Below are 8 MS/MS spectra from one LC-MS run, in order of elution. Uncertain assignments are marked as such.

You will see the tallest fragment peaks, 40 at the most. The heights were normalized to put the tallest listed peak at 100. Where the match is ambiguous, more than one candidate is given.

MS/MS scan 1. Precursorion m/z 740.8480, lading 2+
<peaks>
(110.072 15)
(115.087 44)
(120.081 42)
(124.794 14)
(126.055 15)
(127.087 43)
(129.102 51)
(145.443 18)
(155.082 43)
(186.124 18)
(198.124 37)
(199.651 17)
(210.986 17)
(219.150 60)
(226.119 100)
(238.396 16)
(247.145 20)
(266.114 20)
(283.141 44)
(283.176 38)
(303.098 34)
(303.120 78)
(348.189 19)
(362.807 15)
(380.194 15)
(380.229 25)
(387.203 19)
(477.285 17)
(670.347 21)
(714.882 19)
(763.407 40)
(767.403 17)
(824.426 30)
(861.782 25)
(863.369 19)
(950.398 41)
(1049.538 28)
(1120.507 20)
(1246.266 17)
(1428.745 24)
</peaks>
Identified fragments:
- y_8, 863.369
- y_9, 950.398
- y_11, 1120.507
- b_2, 247.145
- y_1-18, 129.102
- y_2-18, 186.124
- a_2, 219.150
- imm(H), 110.072
- imm(F), 120.081
Candidate sequences: {"VFNGLSNM(diox)GSHTGK": "40%"}

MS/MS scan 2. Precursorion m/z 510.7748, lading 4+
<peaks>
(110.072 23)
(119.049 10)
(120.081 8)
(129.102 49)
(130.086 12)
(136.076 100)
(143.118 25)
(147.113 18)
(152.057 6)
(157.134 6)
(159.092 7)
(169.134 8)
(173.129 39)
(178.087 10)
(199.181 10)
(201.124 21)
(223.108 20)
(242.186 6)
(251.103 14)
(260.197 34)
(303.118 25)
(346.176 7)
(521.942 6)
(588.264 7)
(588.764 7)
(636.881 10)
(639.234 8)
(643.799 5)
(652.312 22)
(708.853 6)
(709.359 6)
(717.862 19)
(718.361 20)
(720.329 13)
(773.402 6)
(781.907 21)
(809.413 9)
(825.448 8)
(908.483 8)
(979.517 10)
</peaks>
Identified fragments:
- y_1, 147.113
- y_2, 260.197
- y_6, 809.413
- y_7, 908.483
- y_8, 979.517
- y_12^2, 717.862
- y_13^2, 781.907
- b_2, 251.103
- y_1-18, 129.102
- y_1-17, 130.086
- y_2-18, 242.186
- y_12-18^2, 708.853
- b_3-18, 346.176
- a_2, 223.108
- int. SL-28, 173.129
- int. SL, 201.124
- imm(H), 110.072
- imm(F), 120.081
- imm(Y), 136.076
- y_12-18^2 13C, 709.359
- y_12^2 13C, 718.361
Candidate sequences: {"YSLIKGNFHAVYRDDLK at M+1": "99%"}
Matched intensity: 69%
Organism: Homo sapiens
Residues whose order the peaks leave open: Y1-S2, G6-H9, Y12-D15

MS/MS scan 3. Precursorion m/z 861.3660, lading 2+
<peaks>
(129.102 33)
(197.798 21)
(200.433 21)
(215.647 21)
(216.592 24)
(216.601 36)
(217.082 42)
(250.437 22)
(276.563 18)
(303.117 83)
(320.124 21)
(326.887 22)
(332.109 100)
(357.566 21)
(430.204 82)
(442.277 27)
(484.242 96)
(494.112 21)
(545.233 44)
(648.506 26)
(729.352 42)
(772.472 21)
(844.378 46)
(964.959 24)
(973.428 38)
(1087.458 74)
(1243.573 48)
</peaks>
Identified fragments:
- y_4, 430.204
- y_5, 545.233
- y_7, 729.352
- y_8, 844.378
- y_9, 973.428
- y_10, 1087.458
- y_12, 1243.573
- b_2, 217.082
- b_3, 332.109
- int. DFG, 320.124
Candidate sequences: {"SEDFGVNEDLADS(-h2o)DAR": "45%", "SEDFGVNEDLADSD(-h2o)AR": "40%"}
Localization is not certain.
Organism: Homo sapiens

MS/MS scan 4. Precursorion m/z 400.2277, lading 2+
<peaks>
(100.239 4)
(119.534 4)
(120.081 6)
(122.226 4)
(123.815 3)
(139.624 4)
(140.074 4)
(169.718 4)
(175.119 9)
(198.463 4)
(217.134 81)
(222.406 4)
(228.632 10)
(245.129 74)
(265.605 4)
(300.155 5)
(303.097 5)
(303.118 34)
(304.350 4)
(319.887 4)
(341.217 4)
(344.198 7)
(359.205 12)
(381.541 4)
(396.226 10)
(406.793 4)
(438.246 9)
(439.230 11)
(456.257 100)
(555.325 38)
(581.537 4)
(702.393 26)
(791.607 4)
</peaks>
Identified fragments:
- y_1, 175.119
- y_3, 359.205
- y_4, 456.257
- y_4^2, 228.632
- y_5, 555.325
- y_6, 702.393
- b_2, 245.129
- b_3, 344.198
- y_4-18, 438.246
- y_4-17, 439.230
- a_2, 217.134
- imm(F), 120.081
Candidate sequences: {"PFVPPSR": "99%"}
Error: +2.5 ppm
Matched intensity: 76%
Organism: Homo sapiens
Specificity: one end was not made by the enzyme
Residues whose order the peaks leave open: P5-S6

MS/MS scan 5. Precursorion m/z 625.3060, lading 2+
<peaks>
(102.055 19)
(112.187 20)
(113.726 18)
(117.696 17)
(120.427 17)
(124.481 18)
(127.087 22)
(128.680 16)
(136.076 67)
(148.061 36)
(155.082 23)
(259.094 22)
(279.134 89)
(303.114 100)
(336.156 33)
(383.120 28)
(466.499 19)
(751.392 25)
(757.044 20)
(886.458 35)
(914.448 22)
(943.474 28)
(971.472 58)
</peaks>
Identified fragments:
- y_2, 279.134
- y_3, 336.156
- b_7, 751.392
- b_8, 914.448
- b_9, 971.472
- a_8, 886.458
- a_9, 943.474
- imm(Y), 136.076
Candidate sequences: {"IGRFGYGYGPY": "75%"}

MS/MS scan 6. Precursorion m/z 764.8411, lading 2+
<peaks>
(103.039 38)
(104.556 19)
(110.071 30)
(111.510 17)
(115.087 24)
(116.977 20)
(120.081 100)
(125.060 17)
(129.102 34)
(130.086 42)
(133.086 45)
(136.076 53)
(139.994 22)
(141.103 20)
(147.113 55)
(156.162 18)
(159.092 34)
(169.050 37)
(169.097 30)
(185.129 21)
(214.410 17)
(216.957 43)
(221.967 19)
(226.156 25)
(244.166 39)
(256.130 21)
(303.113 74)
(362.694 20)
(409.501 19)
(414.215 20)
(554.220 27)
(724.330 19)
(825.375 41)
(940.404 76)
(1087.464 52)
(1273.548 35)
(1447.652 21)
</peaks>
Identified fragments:
- y_4, 554.220
- y_6, 724.330
- y_7, 825.375
- y_8, 940.404
- y_9, 1087.464
- y_10, 1273.548
- b_2, 169.097
- b_3, 256.130
- a_2, 141.103
- imm(F), 120.081
- imm(W), 159.092
Candidate sequences: {"APSWFDTGLSEM(diox)R": "85%"}
Error: +0.8 ppm
Matched intensity: 37%
Organism: Homo sapiens
Residues whose order the peaks leave open: A1-P2, G8-L9, S10-R13

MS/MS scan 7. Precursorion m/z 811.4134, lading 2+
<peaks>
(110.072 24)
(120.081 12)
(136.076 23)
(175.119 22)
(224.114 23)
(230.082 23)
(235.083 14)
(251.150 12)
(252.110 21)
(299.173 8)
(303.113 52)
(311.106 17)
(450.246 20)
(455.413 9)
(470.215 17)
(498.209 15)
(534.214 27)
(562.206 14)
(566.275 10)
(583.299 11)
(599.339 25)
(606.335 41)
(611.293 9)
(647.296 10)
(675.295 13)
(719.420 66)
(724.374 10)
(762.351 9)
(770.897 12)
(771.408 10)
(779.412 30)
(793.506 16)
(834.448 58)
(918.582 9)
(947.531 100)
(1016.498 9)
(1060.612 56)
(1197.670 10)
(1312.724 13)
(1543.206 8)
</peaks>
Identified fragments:
- y_1, 175.119
- y_4, 450.246
- y_6, 606.335
- y_7, 719.420
- y_8, 834.448
- y_9, 947.531
- y_10, 1060.612
- y_11, 1197.670
- y_11^2, 599.339
- b_2, 311.106
- b_4, 562.206
- b_5, 675.295
- b_8, 1016.498
- b_4-64, 498.209
- b_5-64, 611.293
- b_6-64, 724.374
- a_4, 534.214
- a_5, 647.296
- precursor-64^2, 779.412
- int. NH-28, 224.114
- int. HL, 251.150
- int. NH, 252.110
- imm(H), 110.072
- imm(F), 120.081
- imm(Y), 136.076
Candidate sequences: {"YM(ox)NHLIDIGVAGFR": "99%"}
Error: +2.5 ppm
Matched intensity: 75%
Specificity: one end was not made by the enzyme
Residues whose order the peaks leave open: Y1-M2, G9-V10, A11-F13

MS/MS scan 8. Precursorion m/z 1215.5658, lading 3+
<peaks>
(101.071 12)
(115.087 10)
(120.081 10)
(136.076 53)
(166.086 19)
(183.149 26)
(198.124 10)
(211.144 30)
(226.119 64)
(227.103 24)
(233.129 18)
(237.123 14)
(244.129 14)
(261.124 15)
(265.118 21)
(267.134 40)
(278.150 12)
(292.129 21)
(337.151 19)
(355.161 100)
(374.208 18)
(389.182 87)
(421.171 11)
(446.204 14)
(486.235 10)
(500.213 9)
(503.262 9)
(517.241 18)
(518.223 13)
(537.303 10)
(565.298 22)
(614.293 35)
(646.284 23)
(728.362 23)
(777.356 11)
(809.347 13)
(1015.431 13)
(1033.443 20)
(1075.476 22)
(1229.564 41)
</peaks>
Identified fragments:
- y_1, 166.086
- y_2, 267.134
- y_8, 1075.476
- b_9, 1033.443
- b_11, 1229.564
- b_9-18, 1015.431
- int. PEQ-18, 337.151
- int. PEQ, 355.161
- int. PLY, 374.208
- int. PYQ, 389.182
- int. QYQ(deam), 421.171
- int. GPYQ, 446.204
- int. PYQP, 486.235
- int. QPYQ, 517.241
- int. PQYQ(deam), 518.223
- int. PEQPL, 565.298
- int. PQPYQ, 614.293
- int. PQYQ(deam)Q, 646.284
- int. PEQPLY, 728.362
- int. PYQPQY, 777.356
- int. PQYQ(deam)QY, 809.347
- imm(Q), 101.071
- imm(F), 120.081
- imm(Y), 136.076
Candidate sequences: {"FGYGYGPYQPVPEQPLYPQPYQPQYQ(deam)QYTF": "20%", "FGYGYGPYQPVPEQPLYPQPYQPQ(deam)YQQYTF": "20%", "FGYGYGPYQPVPEQPLYPQPYQPQYQQ(deam)YTF": "20%"}
Localization is not certain.

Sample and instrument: Sampled organism(s): Homo sapiens. TRIzol protein extraction from buccal cells, buffer exchange to ammonium bicarbonate, ethyl acetate detergent removal, Lys-C/trypsin digestion; nanoLC C18 EasySpray 2 h gradient, Q Exactive HF-X top20 DDA, label-free quantification. Conditions of this sample: material: buccal epithelial cells; clinical group: healthy control. Proteins were cut into peptides with trypsin. Tandem mass spectra were obtained on Q Exactive HF-X by means of HCD fragmentation.